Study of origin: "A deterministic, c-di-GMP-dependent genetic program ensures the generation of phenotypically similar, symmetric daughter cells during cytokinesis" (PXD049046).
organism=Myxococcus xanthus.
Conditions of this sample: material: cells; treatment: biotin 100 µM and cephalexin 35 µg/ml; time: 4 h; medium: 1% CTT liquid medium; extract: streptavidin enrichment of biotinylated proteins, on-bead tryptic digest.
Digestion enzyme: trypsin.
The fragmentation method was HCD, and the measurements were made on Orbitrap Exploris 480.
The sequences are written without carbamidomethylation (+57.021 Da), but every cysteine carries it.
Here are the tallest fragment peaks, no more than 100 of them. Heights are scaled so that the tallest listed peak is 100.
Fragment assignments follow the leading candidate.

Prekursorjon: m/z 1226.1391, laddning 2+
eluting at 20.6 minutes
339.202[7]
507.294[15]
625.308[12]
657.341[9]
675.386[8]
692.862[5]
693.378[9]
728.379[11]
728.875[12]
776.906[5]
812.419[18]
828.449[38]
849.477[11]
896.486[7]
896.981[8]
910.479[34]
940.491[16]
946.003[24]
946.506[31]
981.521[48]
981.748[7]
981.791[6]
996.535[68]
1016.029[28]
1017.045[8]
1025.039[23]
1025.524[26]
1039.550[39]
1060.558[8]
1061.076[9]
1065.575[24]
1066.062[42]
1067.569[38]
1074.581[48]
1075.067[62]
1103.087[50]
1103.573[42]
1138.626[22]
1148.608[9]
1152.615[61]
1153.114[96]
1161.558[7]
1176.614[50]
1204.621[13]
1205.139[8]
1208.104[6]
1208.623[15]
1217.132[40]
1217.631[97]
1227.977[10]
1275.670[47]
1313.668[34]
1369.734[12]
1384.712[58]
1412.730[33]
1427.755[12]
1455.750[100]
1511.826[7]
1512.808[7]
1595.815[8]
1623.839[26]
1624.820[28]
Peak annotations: 828.449 (y9) | 996.535 (y11) | 1067.569 (y12) | 1138.626 (y13) | 1275.670 (y14) | 1412.730 (y15) | 625.308 (b6) | 940.491 (b9) | 1039.550 (b10) | 1176.614 (b11) | 1313.668 (b12) | 657.341 (b12²⁺) | 1384.712 (b13) | 692.862 (b13²⁺) | 1455.750 (b14) | 728.379 (b14²⁺) | 776.906 (b15²⁺) | 1623.839 (b16) | 812.419 (b16²⁺) | 910.479 (b18²⁺) | 946.003 (b19²⁺) | 981.521 (b20²⁺) | 1025.039 (b21²⁺) | 1074.581 (b22²⁺) | 1103.087 (b23²⁺) | 1152.615 (b24²⁺) | 1016.029 (b21-H2O²⁺) | 1065.575 (b22-H2O²⁺) | 1066.062 (b22-NH3²⁺) | 1427.755 (a14) | 1217.132 (precursor-H2O²⁺) | 1217.631 (precursor-NH3²⁺) | 339.202 (internal APVA) | 507.294 (internal PAPVAA) | 728.875 (b14²⁺ isotope) | 946.506 (b19²⁺ isotope) | 1153.114 (b24²⁺ isotope)
Proposed peptide: RGQGPETTIVHHAAPAPVAASVGVE, near certain, 99%
Formula: C106H171N33O34
Theoretical neutral mass: 2450.2666 Da
Intensity explained: 80%
Backbone bonds with an ion: 16 of 24
Source protein: Biotin carboxyl carrier protein of acetyl-CoA carboxylase (accB, A0A7Y4IGU8)
Location: 64-88
Organism: Myxococcus xanthus
Measured neutral mass: 2450.264 Da
Termini: one end was not made by the enzyme
Residues whose order the peaks leave open: R1-E6, T7-I9, P17-V18